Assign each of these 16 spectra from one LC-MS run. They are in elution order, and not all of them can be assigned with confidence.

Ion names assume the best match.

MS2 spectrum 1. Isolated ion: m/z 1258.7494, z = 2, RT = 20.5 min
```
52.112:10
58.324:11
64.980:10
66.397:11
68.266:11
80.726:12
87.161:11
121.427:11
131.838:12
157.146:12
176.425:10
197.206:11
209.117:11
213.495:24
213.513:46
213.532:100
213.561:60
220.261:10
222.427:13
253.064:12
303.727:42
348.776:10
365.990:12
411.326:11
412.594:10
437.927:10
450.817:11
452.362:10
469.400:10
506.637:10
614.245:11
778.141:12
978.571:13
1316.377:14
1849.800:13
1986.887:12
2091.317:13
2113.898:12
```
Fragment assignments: none made
Likeliest peptide: no reliable match

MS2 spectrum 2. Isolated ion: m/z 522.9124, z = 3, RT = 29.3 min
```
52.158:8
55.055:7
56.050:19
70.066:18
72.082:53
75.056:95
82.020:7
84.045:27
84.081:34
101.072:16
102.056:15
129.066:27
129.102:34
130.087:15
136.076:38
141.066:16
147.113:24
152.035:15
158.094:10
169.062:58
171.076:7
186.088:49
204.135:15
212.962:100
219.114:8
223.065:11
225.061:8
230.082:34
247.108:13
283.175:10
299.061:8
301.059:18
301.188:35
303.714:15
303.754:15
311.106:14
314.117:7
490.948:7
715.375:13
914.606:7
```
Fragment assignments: y1 at 147.113, y2 at 204.135, y3 at 301.188, y7 at 715.375, b2 at 186.088, y1-H2O at 129.102, y1-NH3 at 130.087, y3-H2O at 283.175, b2-NH3 at 169.062, a2 at 158.094, imm(P) at 70.066, imm(V) at 72.082, imm(E-H2O) at 84.045, imm(K-NH3) at 84.081, imm(Q) at 101.072, imm(E) at 102.056, imm(Y) at 136.076
Likeliest peptide: GQYM[+15.9949]QEVGDKNPGK
Chance of being right: 0.90
Chemical formula: C65H103N19O24S | Calculated monoisotopic mass: 1565.7144 Da | Cleavages seen: 5 of 13 | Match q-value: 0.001 | Protein: Malonyl CoA-acyl carrier protein transacylase (FTRO_0041200, A0A3F3HF14) | Organism: Fructobacillus tropaeoli | Order not shown by the fragments: G1-Q2, Y3-V7, G8-N11

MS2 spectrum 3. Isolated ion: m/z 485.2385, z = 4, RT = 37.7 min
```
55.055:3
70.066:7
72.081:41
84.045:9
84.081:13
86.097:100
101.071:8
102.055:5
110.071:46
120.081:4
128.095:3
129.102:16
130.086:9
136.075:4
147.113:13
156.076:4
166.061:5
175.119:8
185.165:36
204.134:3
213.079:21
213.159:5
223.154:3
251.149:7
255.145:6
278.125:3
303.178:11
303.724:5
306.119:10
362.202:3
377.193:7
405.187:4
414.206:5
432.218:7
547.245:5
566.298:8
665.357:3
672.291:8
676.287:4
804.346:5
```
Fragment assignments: y1 at 175.119, y2 at 303.178, y3 at 432.218, y4 at 547.245, y5 at 676.287, y6 at 804.346, b2 at 213.159, y3-H2O at 414.206, a2 at 185.165, internal-IH-CO at 223.154, internal-IH at 251.149, imm(V) at 72.081, imm(E-H2O) at 84.045, imm(L/I) at 86.097, imm(Q) at 101.071, imm(E) at 102.055, imm(H) at 110.071
Likeliest peptide: LVADDRVDIHQEDEQR
Chance of being right: 0.90
Chemical formula: C79H128N26O31 | Calculated monoisotopic mass: 1936.9239 Da | Cleavages seen: 7 of 15 | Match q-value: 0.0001 | Protein: HPr kinase/phosphorylase (hprK, A0A3F3H8E9) | Organism: Fructobacillus tropaeoli | Order not shown by the fragments: L1-V2, A3-H10

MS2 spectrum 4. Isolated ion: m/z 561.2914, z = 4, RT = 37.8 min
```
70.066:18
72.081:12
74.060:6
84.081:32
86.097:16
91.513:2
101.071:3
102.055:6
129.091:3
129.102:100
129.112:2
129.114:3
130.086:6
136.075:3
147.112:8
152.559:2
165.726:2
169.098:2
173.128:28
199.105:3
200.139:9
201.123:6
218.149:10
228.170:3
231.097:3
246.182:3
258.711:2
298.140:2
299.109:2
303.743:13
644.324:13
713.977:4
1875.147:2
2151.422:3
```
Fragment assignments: y1 at 147.112, y1^2 at 74.060, y2 at 218.149, y6 at 644.324, b2 at 201.123, y1-H2O at 129.102, y1-NH3 at 130.086, y2-H2O at 200.139, a2 at 173.128, internal-PAE at 298.140, imm(P) at 70.066, imm(V) at 72.081, imm(K-NH3) at 84.081, imm(E) at 102.055
Likeliest peptide: TVKPEEEAKTEEVKPAEEAK
Chance of being right: 0.60

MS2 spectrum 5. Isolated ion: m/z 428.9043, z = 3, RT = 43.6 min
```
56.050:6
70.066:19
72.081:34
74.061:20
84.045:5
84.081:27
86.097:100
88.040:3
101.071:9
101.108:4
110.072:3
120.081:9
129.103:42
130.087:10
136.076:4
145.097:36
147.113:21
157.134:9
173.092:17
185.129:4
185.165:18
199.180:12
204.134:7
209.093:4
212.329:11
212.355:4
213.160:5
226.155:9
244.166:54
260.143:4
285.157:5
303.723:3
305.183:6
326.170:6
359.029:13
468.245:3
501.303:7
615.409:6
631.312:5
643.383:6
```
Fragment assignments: y1 at 147.113, y1^2 at 74.061, y2 at 244.166, b2 at 173.092, y1-H2O at 129.103, y1-NH3 at 130.087, y2-H2O at 226.155, a2 at 145.097, internal-AI-CO at 157.134, internal-AI at 185.129, internal-MK at 260.143, internal-IGN at 285.157, internal-PLD at 326.170, imm(P) at 70.066, imm(K-NH3) at 84.081, imm(L/I) at 86.097, imm(D) at 88.040, imm(K) at 101.108
Likeliest peptide: TAIGNMKPLDPK
Chance of being right: 0.90
Chemical formula: C56H97N15O17S | Calculated monoisotopic mass: 1283.6908 Da | Cleavages seen: 3 of 11 | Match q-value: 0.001 | Protein: Exopolysaccharide export protein/domain GumC/Wzc1 (GumC) (R53137_KAKDMLNK_00104, A0ABN9YNG7) | Organism: Fructobacillus tropaeoli | Order not shown by the fragments: T1-A2, I3-D10

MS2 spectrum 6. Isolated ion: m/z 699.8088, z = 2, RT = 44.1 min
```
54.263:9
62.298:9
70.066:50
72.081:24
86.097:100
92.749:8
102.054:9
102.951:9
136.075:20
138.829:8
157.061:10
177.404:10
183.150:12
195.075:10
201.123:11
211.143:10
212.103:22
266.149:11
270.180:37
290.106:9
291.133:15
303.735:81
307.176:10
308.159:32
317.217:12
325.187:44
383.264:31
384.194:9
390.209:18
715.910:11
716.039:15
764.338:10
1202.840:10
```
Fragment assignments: y4 at 390.209, y7 at 764.338, b2 at 212.103, b3 at 325.187, b2-NH3 at 195.075, b3-H2O at 307.176, b3-NH3 at 308.159, internal-PI-CO at 183.150, internal-PI at 211.143, imm(P) at 70.066, imm(L/I) at 86.097, imm(Y) at 136.075
Likeliest peptide: NPIYM[+15.9949]MQDSGAR
Chance of being right: 0.85
Chemical formula: C57H91N17O20S2 | Calculated monoisotopic mass: 1397.6068 Da | Cleavages seen: 4 of 11 | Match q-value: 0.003 | Protein: DNA-directed RNA polymerase subunit beta' (rpoC, A0A3F3H2A3) | Organism: Fructobacillus tropaeoli | Order not shown by the fragments: N1-P2, Y4-M5, M6-D8, S9-R12

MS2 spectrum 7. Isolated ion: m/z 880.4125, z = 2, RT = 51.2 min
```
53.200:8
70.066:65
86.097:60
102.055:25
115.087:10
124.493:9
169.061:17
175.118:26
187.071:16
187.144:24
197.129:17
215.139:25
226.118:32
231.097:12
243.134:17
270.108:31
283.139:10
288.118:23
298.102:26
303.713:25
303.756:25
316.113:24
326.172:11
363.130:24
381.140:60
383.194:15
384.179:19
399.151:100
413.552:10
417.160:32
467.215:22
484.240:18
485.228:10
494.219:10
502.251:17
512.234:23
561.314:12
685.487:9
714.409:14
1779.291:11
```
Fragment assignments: y1 at 175.118, y5 at 561.314, b2 at 187.071, b3 at 316.113, b4 at 417.160, b2-H2O at 169.061, b3-H2O at 298.102, b4-H2O at 399.151, b5-H2O at 512.234, a1 at 102.055, a3 at 288.118, internal-TL-CO at 187.144, internal-TL-H2O at 197.129, internal-TL at 215.139, internal-PQ at 226.118, internal-ET at 231.097, internal-PQG at 283.139, imm(P) at 70.066, imm(L/I) at 86.097
Likeliest peptide: EGETLPQGEEEAMALR
Chance of being right: 0.90
Chemical formula: C72H118N20O29S | Calculated monoisotopic mass: 1758.8094 Da | Cleavages seen: 5 of 15 | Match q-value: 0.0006 | Protein: Phenylalanine--tRNA ligase beta subunit (pheT, A0A3F3H4E8) | Organism: Fructobacillus tropaeoli | Order not shown by the fragments: E1-G2, L5-E11, A12-L15

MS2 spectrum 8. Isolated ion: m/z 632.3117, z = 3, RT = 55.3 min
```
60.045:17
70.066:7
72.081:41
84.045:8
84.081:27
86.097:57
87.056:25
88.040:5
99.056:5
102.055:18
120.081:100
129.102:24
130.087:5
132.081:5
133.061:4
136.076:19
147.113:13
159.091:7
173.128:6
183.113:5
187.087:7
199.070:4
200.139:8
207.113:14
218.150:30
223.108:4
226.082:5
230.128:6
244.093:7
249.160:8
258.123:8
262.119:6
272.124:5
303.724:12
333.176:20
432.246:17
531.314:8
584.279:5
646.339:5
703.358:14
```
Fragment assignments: y1 at 147.113, y2 at 218.150, y3 at 333.176, y4 at 432.246, y5 at 531.314, y6 at 646.339, y7 at 703.358, b2 at 200.139, y1-H2O at 129.102, y1-NH3 at 130.087, b2-NH3 at 183.113, b5-H2O at 584.279, internal-NE-H2O at 226.082, internal-AW-CO at 230.128, internal-NE at 244.093, internal-AW at 258.123, internal-FN at 262.119, internal-GDV at 272.124, imm(S) at 60.045, imm(V) at 72.081, imm(E-H2O) at 84.045, imm(K-NH3) at 84.081, imm(L/I) at 86.097, imm(N) at 87.056, imm(D) at 88.040, imm(E) at 102.055, imm(F) at 120.081, imm(W) at 159.091
Likeliest peptide: KAWESLSFNEGDVVDAK
Chance of being right: 0.99
Chemical formula: C84H127N21O29 | Calculated monoisotopic mass: 1893.9109 Da | Cleavages seen: 8 of 16 | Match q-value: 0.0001 | Order not shown by the fragments: K1-A2, W3-E10

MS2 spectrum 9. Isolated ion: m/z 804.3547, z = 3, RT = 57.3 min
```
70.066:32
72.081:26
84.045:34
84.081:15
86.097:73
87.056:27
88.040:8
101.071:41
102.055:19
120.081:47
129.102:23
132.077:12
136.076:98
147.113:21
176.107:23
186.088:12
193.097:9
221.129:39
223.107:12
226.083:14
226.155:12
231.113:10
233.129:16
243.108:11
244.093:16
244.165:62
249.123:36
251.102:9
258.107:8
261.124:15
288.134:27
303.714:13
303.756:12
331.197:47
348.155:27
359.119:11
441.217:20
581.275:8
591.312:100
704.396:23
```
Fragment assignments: y1 at 147.113, y2 at 244.165, y3 at 331.197, y5 at 591.312, y6 at 704.396, b2 at 249.123, y1-H2O at 129.102, y2-H2O at 226.155, b2-H2O at 231.113, b3-H2O at 288.134, a2 at 221.129, internal-AN at 186.088, internal-SY-CO at 223.107, internal-PY-CO at 233.129, internal-NQ at 243.108, internal-DQ at 244.093, internal-SY at 251.102, internal-QE at 258.107, internal-PY at 261.124, internal-PYS at 348.155, internal-DQD at 359.119, imm(P) at 70.066, imm(E-H2O) at 84.045, imm(K-NH3) at 84.081, imm(L/I) at 86.097, imm(N) at 87.056, imm(D) at 88.040, imm(Q) at 101.071, imm(E) at 102.055, imm(F) at 120.081, imm(Y) at 136.076
Likeliest peptide: FTGYGMDQDANQESYLPYSPK
Chance of being right: 0.90
Chemical formula: C107H151N25O37S | Calculated monoisotopic mass: 2410.0423 Da | Cleavages seen: 6 of 20 | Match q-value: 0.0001 | Protein: ATP-binding subunit ClpA (ClpA) (FTRO_0050940, A0A3F3H046) | Organism: Fructobacillus tropaeoli | Order not shown by the fragments: F1-T2, G3-Y15, P17-Y18

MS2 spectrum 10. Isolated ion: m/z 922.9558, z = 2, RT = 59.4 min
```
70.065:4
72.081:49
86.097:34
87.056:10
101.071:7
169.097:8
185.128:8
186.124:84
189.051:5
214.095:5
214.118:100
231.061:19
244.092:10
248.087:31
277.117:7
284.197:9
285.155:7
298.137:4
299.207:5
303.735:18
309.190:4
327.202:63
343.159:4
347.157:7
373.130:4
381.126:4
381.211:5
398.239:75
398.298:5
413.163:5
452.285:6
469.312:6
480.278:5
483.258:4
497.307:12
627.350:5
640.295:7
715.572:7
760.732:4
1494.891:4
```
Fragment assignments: y2 at 248.087, y3 at 347.157, b2 at 214.118, b3 at 327.202, b4 at 398.239, b5 at 497.307, y2-NH3 at 231.061, b3-H2O at 309.190, b4-NH3 at 381.211, b5-NH3 at 480.278, b6-NH3 at 627.350, a1 at 87.056, a2 at 186.124, a3 at 299.207, a5 at 469.312, internal-PA at 169.097, internal-LA at 185.128, internal-DQ at 244.092, internal-FE at 277.117, internal-VLA at 284.197, internal-PAE at 298.137, internal-DQV at 343.159, internal-PAED at 413.163, internal-PAEDQV at 640.295, imm(P) at 70.065, imm(V) at 72.081, imm(L/I) at 86.097, imm(Q) at 101.071
Likeliest peptide: NVLAVFEGKPAEDQVND
Chance of being right: 0.90
Chemical formula: C80H125N21O29 | Calculated monoisotopic mass: 1843.8952 Da | Cleavages seen: 6 of 16 | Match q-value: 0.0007 | Protein: S-adenosyl-L-homocysteine hydrolase NAD binding domain-containing protein (FTRO_0060500, A0A3F3H1Z2) | Organism: Fructobacillus tropaeoli | Order not shown by the fragments: N1-V2, F6-Q14, N16-D17

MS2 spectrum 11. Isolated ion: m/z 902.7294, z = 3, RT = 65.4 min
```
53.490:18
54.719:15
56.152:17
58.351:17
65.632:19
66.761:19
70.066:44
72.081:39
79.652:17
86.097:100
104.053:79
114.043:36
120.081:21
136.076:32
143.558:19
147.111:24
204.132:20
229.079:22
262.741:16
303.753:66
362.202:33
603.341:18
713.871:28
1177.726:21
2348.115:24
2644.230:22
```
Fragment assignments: none made
Likeliest peptide: unidentified

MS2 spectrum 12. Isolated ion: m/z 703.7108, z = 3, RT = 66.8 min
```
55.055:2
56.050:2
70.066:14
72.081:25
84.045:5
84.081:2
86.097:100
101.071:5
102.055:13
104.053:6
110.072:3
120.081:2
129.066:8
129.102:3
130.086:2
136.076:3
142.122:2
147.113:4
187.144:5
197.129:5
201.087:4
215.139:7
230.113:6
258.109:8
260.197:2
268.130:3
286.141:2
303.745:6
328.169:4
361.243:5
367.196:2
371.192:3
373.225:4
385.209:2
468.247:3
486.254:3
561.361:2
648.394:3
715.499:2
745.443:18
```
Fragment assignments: y1 at 147.113, y2 at 260.197, y3 at 361.243, y5 at 561.361, y6 at 648.394, y7 at 745.443, y7^2 at 373.225, b2 at 215.139, y1-H2O at 129.102, y1-NH3 at 130.086, b2-H2O at 197.129, b3-H2O at 328.169, a2 at 187.144, internal-GA-CO at 101.071, internal-GA at 129.066, internal-AE at 201.087, internal-GAE at 258.109, internal-PST-H2O at 268.130, internal-PST at 286.141, internal-LGAE at 371.192, internal-PSTV at 385.209, internal-PSTVT at 486.254, imm(P) at 70.066, imm(V) at 72.081, imm(E-H2O) at 84.045, imm(K-NH3) at 84.081, imm(L/I) at 86.097, imm(E) at 102.055, imm(M) at 104.053, imm(Y) at 136.076
Likeliest peptide: ITMYGSEVLGAELPSTVTLK
Chance of being right: 0.90
Chemical formula: C94H157N21O31S | Calculated monoisotopic mass: 2108.1075 Da | Cleavages seen: 7 of 19 | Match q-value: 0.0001 | Protein: Elongation factor P (efp, A0A3F3H0B9) | Organism: Fructobacillus tropaeoli | Order not shown by the fragments: I1-T2, M3-L13, T16-V17

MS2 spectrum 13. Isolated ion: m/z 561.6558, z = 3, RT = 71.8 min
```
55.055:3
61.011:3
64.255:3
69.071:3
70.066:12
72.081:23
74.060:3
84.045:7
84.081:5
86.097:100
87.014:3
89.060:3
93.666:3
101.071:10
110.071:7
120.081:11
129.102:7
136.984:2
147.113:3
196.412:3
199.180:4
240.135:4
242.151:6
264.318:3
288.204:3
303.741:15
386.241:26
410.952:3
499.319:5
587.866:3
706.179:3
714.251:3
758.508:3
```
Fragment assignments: y1 at 147.113, y1^2 at 74.060, y4 at 386.241, y5 at 499.319, b3 at 242.151, y1-H2O at 129.102, a2 at 101.071, internal-PAA at 240.135, imm(P) at 70.066, imm(V) at 72.081, imm(Q-NH3) at 84.045, imm(K-NH3) at 84.081, imm(L/I) at 86.097
Likeliest peptide: AGLGM[+15.9949]VDGILQLIPAAK
Chance of being right: 0.90
Chemical formula: C75H131N19O22S | Calculated monoisotopic mass: 1681.9437 Da | Cleavages seen: 4 of 16 | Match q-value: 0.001 | Protein: Uracil phosphoribosyltransferase (upp, A0A3F3H0M6) | Organism: Fructobacillus tropaeoli | Order not shown by the fragments: A1-L3, G4-L12, P14-A16

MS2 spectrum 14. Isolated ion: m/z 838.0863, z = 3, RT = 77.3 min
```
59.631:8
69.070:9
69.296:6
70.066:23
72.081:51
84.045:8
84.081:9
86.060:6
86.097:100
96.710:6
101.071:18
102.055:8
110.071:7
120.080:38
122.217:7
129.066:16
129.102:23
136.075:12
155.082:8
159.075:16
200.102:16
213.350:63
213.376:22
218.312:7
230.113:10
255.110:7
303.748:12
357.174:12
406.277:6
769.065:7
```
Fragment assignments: none made
Likeliest peptide: no peptide assigned

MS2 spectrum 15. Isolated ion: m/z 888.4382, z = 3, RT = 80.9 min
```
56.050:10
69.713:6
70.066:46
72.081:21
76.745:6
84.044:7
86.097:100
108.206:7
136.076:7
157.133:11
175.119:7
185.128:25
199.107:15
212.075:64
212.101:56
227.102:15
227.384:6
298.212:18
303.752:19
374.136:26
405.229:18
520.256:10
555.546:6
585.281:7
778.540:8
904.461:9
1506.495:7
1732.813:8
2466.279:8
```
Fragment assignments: y1 at 175.119, y3 at 405.229, y4 at 520.256, y8 at 904.461, b2 at 185.128, b3 at 298.212, a2 at 157.133, internal-PT at 199.107, internal-EP at 227.102, internal-PEM[+15.9949] at 374.136, imm(P) at 70.066, imm(V) at 72.081, imm(E-H2O) at 84.044, imm(L/I) at 86.097
Likeliest peptide: ALLFDEPTSALDPEM[+15.9949]IGDVLDVMR
Chance of being right: 0.90
Chemical formula: C116H187N27O40S2 | Calculated monoisotopic mass: 2662.2870 Da | Cleavages seen: 6 of 23 | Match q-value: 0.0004 | Order not shown by the fragments: A1-L2, F4-I16, G17-L20, V22-M23

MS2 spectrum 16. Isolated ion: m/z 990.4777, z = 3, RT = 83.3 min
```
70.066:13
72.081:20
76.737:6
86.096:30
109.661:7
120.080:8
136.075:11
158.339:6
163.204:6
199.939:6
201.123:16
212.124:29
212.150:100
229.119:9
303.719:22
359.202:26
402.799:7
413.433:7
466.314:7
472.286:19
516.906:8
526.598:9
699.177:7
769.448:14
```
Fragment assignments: y3 at 359.202, y4 at 472.286, y7 at 769.448, b2 at 229.119, a2 at 201.123, imm(P) at 70.066, imm(V) at 72.081, imm(L/I) at 86.096, imm(F) at 120.080, imm(Y) at 136.075
Likeliest peptide: DLAQDTVEMVLNFDDTTYEPTVLPSR
Chance of being right: 0.60

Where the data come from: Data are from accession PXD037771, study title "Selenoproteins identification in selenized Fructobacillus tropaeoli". The biological material was derived from Fructobacillus tropaeoli. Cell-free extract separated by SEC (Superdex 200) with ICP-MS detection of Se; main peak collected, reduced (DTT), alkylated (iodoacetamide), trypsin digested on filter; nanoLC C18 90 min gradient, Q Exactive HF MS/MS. The peptides result from digestion with trypsin. The peptide ions were fragmented by HCD; the mass spectrometer was Q Exactive HF.